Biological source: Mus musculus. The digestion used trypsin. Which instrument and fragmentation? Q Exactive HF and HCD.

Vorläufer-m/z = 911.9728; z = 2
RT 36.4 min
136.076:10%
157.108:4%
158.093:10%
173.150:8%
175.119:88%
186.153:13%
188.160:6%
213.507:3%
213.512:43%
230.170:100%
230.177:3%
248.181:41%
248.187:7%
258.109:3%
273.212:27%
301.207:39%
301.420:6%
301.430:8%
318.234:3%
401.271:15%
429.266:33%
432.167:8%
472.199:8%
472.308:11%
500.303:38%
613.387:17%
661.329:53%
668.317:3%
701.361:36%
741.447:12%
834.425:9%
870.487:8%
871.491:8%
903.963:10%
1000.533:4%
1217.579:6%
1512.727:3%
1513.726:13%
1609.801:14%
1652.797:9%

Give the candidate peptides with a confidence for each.
(tmt)-AQALQEEC(cam)GYLRR (99%)

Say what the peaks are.
imm. Y: 136.076
y1-H2O: 157.108
y1-NH3: 158.093
y1: 175.119
tag ion: 230.170
int QE: 258.109
a1: 273.212
b1: 301.207
a2: 401.271
b2: 429.266
a3: 472.308
b3: 500.303
b4: 613.387
b5: 741.447
b6: 870.487
b6+i: 871.491

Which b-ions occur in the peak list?
b1, b2, b3, b4, b5 and b6.

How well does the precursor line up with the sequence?
The calculated m/z comes out at 911.9752, for an error of -2.6 ppm.